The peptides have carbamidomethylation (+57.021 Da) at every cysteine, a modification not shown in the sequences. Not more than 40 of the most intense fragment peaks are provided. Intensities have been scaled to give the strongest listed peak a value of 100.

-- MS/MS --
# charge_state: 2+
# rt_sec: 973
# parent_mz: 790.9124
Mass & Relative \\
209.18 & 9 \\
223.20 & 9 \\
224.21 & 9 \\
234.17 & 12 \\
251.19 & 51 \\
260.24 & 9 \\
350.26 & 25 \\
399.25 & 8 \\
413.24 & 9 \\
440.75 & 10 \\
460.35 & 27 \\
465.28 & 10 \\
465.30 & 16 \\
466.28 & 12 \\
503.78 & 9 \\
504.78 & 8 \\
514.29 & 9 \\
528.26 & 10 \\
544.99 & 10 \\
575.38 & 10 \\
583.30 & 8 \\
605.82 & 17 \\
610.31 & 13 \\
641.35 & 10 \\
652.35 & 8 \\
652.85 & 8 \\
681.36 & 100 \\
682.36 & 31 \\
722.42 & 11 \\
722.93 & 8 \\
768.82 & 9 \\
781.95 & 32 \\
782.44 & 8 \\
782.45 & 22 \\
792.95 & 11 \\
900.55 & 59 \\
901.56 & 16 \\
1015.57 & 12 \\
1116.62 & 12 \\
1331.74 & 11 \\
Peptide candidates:
1) HLVDTDPEVDSIIK (99%)
Mods: none
Elemental formula: C69H113N17O25
Error: +0.6 ppm
Explained intensity: 65%
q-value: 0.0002
Organism: Saccharomyces cerevisiae
Order not fixed by the main ion series: P7-V9, S11-I12, I13-K14
Marked peaks: y2 at 260.24; y4 at 460.35; y5 at 575.38; y8 at 900.55; y9 at 1015.57; y10 at 1116.62; y13^2 at 722.42; b2 at 251.19; b3 at 350.26; b4 at 465.30; b6 at 681.36; b9^2 at 503.78; b2-NH3 at 234.17; a2 at 223.20; prec-H2O^2 at 781.95; b6+i at 682.36; y8+i at 901.56

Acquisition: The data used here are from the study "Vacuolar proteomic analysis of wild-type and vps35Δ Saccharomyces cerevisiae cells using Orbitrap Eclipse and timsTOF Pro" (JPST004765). The biological material was derived from Saccharomyces cerevisiae. Sample details: strain: BY4741; material: isolated vacuoles; genotype: wild type; time: stationary phase. Digestion was done with trypsin. Fragments were measured at unit resolution, so match them within 0.5 m/z.